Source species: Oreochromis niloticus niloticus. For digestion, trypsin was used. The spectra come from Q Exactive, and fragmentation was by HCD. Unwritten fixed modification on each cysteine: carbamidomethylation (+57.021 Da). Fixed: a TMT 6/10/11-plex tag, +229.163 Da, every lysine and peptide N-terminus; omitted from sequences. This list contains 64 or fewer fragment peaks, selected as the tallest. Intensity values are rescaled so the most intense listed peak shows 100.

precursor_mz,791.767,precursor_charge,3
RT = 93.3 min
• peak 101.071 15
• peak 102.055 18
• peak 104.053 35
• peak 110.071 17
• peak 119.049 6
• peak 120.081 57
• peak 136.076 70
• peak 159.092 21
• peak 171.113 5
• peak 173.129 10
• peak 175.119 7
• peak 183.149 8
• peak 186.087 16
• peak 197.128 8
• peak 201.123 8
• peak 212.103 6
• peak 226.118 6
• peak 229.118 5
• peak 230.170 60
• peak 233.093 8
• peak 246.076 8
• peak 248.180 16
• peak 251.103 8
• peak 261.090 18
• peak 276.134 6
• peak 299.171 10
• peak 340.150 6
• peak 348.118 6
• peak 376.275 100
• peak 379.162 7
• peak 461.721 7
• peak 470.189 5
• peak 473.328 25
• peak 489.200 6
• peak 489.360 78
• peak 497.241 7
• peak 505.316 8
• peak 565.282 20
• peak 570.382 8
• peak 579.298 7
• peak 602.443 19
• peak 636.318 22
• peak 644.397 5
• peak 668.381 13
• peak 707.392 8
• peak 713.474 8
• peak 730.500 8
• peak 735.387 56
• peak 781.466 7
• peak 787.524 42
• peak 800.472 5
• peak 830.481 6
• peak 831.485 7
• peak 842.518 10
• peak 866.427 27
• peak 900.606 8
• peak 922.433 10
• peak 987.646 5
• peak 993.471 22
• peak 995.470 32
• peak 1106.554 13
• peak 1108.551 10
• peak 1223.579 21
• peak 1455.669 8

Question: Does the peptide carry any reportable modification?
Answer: No, there is none to report.

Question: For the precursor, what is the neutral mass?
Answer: Taking the proton mass 1.00728 off the m/z and then multiplying by 3 gives 2372.279 Da.

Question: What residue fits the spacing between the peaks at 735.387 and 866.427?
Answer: They sit 131.040 apart, and that matches methionine (M) (residue mass 131.040).

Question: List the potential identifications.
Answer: YGDAVMELDYSIGQILK
Confidence: 99%

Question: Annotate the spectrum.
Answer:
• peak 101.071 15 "Imm-Q"
• peak 102.055 18 "Imm-E"
• peak 104.053 35 "Imm-M"
• peak 110.071 17 "?"
• peak 119.049 6 "?"
• peak 120.081 57 "?"
• peak 136.076 70 "Imm-Y"
• peak 159.092 21 "?"
• peak 171.113 5 "int. AV"
• peak 173.129 10 "int. SI-CO"
• peak 175.119 7 "?"
• peak 183.149 8 "?"
• peak 186.087 16 "int. GQ"
• peak 197.128 8 "?"
• peak 201.123 8 "int. SI"
• peak 212.103 6 "?"
• peak 226.118 6 "?"
• peak 229.118 5 "int. LD"
• peak 230.170 60 "cleaved tag"
• peak 233.093 8 "int. ME-CO"
• peak 246.076 8 "?"
• peak 248.180 16 "?"
• peak 251.103 8 "int. YS"
• peak 261.090 18 "int. ME"
• peak 276.134 6 "?"
• peak 299.171 10 "int. IGQ"
• peak 340.150 6 "?"
• peak 348.118 6 "?"
• peak 376.275 100 "y(1)+"
• peak 379.162 7 "?"
• peak 461.721 7 "?"
• peak 470.189 5 "?"
• peak 473.328 25 "?"
• peak 489.200 6 "int. MELD"
• peak 489.360 78 "y(2)+"
• peak 497.241 7 "?"
• peak 505.316 8 "?"
• peak 565.282 20 "b(3)+"
• peak 570.382 8 "?"
• peak 579.298 7 "?"
• peak 602.443 19 "y(3)+"
• peak 636.318 22 "b(4)+"
• peak 644.397 5 "?"
• peak 668.381 13 "?"
• peak 707.392 8 "a(5)+"
• peak 713.474 8 "y(4)-NH3+"
• peak 730.500 8 "y(4)+"
• peak 735.387 56 "b(5)+"
• peak 781.466 7 "?"
• peak 787.524 42 "y(5)+"
• peak 800.472 5 "?"
• peak 830.481 6 "?"
• peak 831.485 7 "?"
• peak 842.518 10 "?"
• peak 866.427 27 "b(6)+"
• peak 900.606 8 "y(6)+"
• peak 922.433 10 "?"
• peak 987.646 5 "y(7)+"
• peak 993.471 22 "?"
• peak 995.470 32 "b(7)+"
• peak 1106.554 13 "?"
• peak 1108.551 10 "b(8)+"
• peak 1223.579 21 "b(9)+"
• peak 1455.669 8 "b(11)-H2O+"

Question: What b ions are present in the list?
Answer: b3, b4, b5, b6, b7, b8 and b9.

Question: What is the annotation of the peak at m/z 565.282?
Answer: m/z 565.282 is b(3)+: the first 3 residues (YGD), charge 1+.